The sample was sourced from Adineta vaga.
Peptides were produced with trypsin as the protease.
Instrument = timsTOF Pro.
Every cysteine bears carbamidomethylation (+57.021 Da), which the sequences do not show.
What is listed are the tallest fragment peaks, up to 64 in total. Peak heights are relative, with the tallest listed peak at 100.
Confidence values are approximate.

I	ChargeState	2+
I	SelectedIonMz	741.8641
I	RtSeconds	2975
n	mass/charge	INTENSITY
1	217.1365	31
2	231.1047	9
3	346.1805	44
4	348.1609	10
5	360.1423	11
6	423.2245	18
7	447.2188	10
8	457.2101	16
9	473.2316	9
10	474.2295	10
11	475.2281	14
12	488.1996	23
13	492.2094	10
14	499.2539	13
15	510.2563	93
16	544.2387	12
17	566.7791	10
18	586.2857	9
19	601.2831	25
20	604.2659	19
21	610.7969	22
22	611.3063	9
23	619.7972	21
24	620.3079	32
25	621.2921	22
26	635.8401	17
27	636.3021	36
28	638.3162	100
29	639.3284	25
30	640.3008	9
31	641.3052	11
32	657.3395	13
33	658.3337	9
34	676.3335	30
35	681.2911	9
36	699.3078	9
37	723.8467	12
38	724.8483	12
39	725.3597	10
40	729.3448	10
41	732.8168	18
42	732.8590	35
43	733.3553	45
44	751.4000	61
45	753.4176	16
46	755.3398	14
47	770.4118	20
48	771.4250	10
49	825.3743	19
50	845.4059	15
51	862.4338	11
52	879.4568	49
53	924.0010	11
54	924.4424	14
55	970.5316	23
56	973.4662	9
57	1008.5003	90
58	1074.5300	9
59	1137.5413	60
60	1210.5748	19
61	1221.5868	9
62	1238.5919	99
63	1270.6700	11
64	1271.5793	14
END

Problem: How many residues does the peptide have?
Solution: Number of residues: 12.

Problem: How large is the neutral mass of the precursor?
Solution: By the relation M = (m/z − 1.00728) × 2, M is 1481.714 Da.

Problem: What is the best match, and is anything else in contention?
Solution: MLTQ[Deamidated]EQIQSFEK, 99%

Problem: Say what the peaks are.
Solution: {"217.1365": "a2", "346.1805": "b3", "360.1423": "internal TQ[Deamidated]E", "423.2245": "y3", "457.2101": "b4-18", "488.1996": "internal TQ[Deamidated]EQ", "492.2094": "internal QSFE", "499.2539": "internal EQIQ", "510.2563": "y4", "604.2659": "b5", "610.7969": "y10-18^2+", "619.7972": "y10^2+", "620.3079": "y5-18", "621.2921": "y5-17", "638.3162": "y5", "732.8590": "precursor-18^2+", "733.3553": "precursor-17^2+", "751.4000": "y6", "845.4059": "b7", "862.4338": "y7-17", "879.4568": "y7", "973.4662": "b8", "1008.5003": "y8", "1137.5413": "y9", "1238.5919": "y10"}

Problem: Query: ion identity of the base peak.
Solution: That peak, m/z 638.3162, is y5: the last 5 residues (QSFEK), charge 1+.

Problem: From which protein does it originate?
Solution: Phytanoyl-CoA dioxygenase (XAT740_LOCUS4765, A0A813V1T0, Adineta ricciae), residues 1 to 12; the same sequence is also encoded elsewhere (other genes: 2).

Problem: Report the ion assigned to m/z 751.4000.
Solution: m/z 751.4000 is labelled y6, which refers to the last 6 residues (IQSFEK), charge 1+.

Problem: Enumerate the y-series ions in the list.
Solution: y3, y4, y5, y6, y7, y8, y9 and y10.